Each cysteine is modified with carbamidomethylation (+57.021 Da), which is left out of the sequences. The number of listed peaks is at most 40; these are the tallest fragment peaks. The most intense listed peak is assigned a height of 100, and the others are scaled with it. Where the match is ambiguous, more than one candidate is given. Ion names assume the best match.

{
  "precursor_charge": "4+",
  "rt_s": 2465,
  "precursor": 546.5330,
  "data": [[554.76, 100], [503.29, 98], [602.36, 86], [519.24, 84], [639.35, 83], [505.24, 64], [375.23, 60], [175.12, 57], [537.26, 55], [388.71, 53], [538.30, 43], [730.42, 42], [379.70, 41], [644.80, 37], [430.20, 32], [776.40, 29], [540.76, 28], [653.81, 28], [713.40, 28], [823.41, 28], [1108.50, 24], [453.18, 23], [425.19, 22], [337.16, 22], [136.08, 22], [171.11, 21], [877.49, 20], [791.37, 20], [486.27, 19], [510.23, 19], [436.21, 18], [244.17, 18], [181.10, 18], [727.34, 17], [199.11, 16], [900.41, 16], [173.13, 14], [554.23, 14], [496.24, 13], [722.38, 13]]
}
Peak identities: b9²⁺ at 554.76, y4 at 503.29, y5 at 602.36, b8²⁺ at 519.24, y3 at 375.23, y1 at 175.12, y9²⁺ at 538.30, y6 at 730.42, b11-H2O²⁺ at 644.80, b11²⁺ at 653.81, y6-NH3 at 713.40, b9 at 1108.50, PT-CO internal at 171.11, y7 at 877.49, b13²⁺ at 791.37, y4-NH3 at 486.27, b8-H2O²⁺ at 510.23, b11³⁺ at 436.21, PT-H2O internal at 181.10, b12²⁺ at 727.34, PT internal at 199.11, b7 at 900.41
Peptide matches:
  HFREWGSHAPTFQVQSIR (prob. 99%)
Modifications: none; Molecular formula: C99H143N31O26; Matched intensity: 60%; Protein match: Beta-crystallin A4 (CRYBA4, P53673); Location: 175-192; Order not shown by the fragments: H1-S7, P10-T11, S16-I17

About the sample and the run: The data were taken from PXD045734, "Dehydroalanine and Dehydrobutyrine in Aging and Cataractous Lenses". Biological source: Homo sapiens. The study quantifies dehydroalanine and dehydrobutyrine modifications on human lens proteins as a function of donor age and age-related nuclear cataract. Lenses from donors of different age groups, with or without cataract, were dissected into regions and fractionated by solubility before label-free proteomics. Sample details: material: lens fiber cells; extract: urea-insoluble fraction; lens region: outer nucleus. Digestion of the proteins employed trypsin. Precursors were fragmented using HCD; instrument: Q Exactive.